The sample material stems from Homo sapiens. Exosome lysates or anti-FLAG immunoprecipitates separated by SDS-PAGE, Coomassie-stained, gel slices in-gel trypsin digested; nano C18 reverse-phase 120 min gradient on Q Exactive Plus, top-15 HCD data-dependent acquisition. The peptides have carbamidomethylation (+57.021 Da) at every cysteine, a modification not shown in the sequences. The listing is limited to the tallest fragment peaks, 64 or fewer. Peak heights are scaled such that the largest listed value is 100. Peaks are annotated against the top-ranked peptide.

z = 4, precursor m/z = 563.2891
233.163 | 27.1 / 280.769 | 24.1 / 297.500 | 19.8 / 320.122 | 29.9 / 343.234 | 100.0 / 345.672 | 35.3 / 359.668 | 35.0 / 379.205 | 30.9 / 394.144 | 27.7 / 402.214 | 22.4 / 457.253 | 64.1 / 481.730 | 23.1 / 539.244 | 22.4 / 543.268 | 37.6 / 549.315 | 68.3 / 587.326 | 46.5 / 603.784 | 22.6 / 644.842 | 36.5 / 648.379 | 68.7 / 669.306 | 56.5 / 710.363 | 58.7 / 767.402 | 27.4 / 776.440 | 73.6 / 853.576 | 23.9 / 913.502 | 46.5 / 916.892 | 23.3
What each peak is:
- 359.668: b6++
- 379.205: y3
- 394.144: int(MDF)
- 457.253: y8++
- 481.730: b8++
- 539.244: b9++
- 549.315: y5
- 587.326: y10++
- 603.784: b10-H2O++
- 644.842: y11++
- 648.379: y6
- 710.363: y12++
- 776.440: y7
- 913.502: y8
Rank 1: M[Oxidation]KAHSFLMDFIHQVGLFGR
Reliability: almost certain
PTMs: oxidation on M1
Elemental formula: C103H156N28O25S2
Monoisotopic mass: 2249.1238 Da
Precursor mass error: +1.6 ppm
Source protein: Nuclear pore complex protein Nup133 (NUP133, Q8WUM0)
Residues: 605-623
Measured neutral mass: 2249.127 Da
Residues whose order the peaks leave open: M1-F6, F10-I11, G15-L16, F17-R19